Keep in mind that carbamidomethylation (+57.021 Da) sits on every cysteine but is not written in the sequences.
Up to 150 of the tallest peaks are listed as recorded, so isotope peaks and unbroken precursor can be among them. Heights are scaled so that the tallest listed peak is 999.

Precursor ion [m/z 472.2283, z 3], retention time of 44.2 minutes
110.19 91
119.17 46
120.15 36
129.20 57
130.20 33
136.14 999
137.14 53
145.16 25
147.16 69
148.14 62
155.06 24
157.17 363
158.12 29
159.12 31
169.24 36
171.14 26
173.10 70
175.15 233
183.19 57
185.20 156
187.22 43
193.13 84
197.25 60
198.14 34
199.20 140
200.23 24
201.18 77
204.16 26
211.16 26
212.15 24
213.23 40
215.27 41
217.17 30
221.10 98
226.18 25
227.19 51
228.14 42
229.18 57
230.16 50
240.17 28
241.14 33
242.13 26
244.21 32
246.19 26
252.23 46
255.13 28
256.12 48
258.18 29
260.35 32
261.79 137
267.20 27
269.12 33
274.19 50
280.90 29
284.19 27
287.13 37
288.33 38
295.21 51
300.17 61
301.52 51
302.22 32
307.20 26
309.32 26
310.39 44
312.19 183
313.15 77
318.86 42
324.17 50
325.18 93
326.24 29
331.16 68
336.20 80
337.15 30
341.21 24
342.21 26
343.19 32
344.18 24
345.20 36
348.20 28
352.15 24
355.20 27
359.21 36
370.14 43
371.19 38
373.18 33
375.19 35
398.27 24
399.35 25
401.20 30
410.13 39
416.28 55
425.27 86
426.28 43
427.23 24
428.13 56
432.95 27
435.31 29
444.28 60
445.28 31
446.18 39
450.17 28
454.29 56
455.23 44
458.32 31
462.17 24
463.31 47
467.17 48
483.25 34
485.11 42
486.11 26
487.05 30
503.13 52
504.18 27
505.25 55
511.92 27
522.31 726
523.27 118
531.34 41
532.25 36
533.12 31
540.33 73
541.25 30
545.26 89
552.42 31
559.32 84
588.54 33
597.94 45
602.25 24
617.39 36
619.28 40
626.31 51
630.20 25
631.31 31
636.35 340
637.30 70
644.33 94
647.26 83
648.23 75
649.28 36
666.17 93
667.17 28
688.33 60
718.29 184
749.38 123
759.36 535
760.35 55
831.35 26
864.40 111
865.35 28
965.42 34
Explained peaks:
y_1 +R: 175.15
y_2 +H: 312.19
y_3 +L: 425.27
y_4 +P: 522.31
y_4(2+): 261.79
y_5 +N: 636.35
y_6 +I: 749.38
y_7 +D: 864.40
b_2 +YG: 221.10
b_3 +D: 336.20
b_5 +GG: 450.17
b_7 +TD: 666.17
a_2: 193.13
imm. H: 110.19
imm. Y: 136.14
y_4 13C: 523.27
y_5 13C: 637.30
b_7 13C: 667.17
y_7 13C: 865.35
Candidate peptides:
  YGDGGTDINPLHR | 0.99
Mods: none
Chemical formula: C60H91N19O21
Mass error: -0.4 ppm
Matched intensity: 36%
Backbone bonds with an ion: 10 of 12
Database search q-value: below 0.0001
Order not fixed by the main ion series: Y1-G2

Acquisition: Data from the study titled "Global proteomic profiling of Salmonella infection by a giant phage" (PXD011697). Taxonomy: Salmonella phage SPN3US. The sample was digested using trypsin. The instrument used was Orbitrap Fusion Lumos. Fragment tolerance: 0.5 m/z.